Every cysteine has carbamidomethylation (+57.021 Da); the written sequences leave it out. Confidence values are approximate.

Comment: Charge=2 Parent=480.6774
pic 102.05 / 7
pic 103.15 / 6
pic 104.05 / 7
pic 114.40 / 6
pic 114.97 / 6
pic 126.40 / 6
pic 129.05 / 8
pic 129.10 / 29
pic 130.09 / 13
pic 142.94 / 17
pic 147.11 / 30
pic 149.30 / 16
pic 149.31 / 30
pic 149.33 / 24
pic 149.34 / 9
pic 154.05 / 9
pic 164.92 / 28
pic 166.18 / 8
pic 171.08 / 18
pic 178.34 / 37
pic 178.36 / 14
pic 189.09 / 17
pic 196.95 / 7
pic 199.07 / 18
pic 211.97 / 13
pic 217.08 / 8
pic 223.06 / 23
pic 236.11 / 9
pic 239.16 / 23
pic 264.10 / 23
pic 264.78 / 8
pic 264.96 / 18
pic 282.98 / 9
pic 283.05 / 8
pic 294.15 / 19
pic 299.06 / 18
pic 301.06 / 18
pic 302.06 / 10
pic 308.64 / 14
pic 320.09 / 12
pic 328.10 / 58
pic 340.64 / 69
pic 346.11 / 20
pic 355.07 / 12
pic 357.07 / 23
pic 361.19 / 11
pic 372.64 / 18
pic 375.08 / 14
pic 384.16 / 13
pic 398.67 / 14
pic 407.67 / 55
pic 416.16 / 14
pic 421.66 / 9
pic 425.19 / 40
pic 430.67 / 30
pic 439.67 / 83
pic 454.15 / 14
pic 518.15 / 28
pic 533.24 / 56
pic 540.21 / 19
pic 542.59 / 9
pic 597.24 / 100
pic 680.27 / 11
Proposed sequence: ESM[Oxidation]GDMM[Oxidation]K, probability 0.95
Mods: oxidation on M3 and oxidation on M7; Chemical formula: C35H61N9O16S3; Share of listed intensity explained: 42%; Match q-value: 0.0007; Stretches of unproven order: none
Assigned peaks:
- y1, 147.11
- y2, 294.15
- y3, 425.19
- y4, 540.21
- y5, 597.24
- y6++, 372.64
- y7++, 416.16
- b2, 217.08
- y1-H2O, 129.10
- y1-NH3, 130.09
- y3-CH4SO, 361.19
- y5-CH4SO, 533.24
- y6-CH4SO, 680.27
- y6-CH4SO++, 340.64
- y7-CH4SO++, 384.16
- b2-H2O, 199.07
- b3-H2O, 346.11
- b5-H2O, 518.15
- a1, 102.05
- a2, 189.09
- int(M[Oxidation]GD), 320.09
- imm M, 104.05

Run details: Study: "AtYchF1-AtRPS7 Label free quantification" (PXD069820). In terms of species, the sample is from Arabidopsis thaliana. Sample conditions: material: whole seedlings; time: 11 days old. The peptides come from proteins digested with trypsin. Acquisition details: instrument Orbitrap Fusion Lumos, fragmentation HCD.